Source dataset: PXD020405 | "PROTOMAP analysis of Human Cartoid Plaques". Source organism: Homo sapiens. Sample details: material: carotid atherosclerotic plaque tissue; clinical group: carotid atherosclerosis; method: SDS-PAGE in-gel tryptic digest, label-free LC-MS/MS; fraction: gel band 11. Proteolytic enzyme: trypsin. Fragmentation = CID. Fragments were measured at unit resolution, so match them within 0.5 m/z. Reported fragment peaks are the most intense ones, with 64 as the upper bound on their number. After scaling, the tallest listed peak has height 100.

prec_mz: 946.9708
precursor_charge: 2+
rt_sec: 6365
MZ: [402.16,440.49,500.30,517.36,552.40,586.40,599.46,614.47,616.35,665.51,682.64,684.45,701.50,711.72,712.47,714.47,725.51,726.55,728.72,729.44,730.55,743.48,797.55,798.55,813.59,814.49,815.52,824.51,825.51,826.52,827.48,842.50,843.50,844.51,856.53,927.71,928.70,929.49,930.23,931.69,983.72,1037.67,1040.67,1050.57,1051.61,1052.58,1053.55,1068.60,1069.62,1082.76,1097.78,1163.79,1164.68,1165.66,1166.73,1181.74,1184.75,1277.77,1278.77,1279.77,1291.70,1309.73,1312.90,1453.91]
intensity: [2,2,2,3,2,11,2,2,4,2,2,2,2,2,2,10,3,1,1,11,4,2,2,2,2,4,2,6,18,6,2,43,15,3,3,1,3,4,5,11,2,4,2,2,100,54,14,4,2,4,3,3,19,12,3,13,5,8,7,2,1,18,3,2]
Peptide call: C[Carbamidomethyl]QLDVLLPEPNC[Propionamide]PAPR
Probability correct: 90%
PTMs: carbamidomethylation on C1 and propionamide on C12; Molecular formula: C81H133N23O25S2; Calculated monoisotopic mass: 1891.9284 Da; Precursor mass error: -0.7 ppm; Explained intensity: 64%; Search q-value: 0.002; Protein: CCN family member 3 (CCN3, P48745); Species: Homo sapiens; Neutral mass: 1891.927 Da
Fragment annotation: 614.47 = y5, 1051.61 = y9, 1164.68 = y10, 1277.77 = y11, 517.36 = b4, 616.35 = b5, 729.44 = b6, 842.50 = b7, 1068.60 = b9, 500.30 = b4-NH3, 599.46 = b5-NH3, 712.47 = b6-NH3, 824.51 = b7-H2O, 1050.57 = b9-H2O, 814.49 = a7, 1040.67 = a9, 825.51 = y7 or b7-NH3, 730.55 = b6 M+1, 843.50 = b7 M+1, 1052.58 = y9 M+1, 1069.62 = b9 M+1, 1278.77 = y11 M+1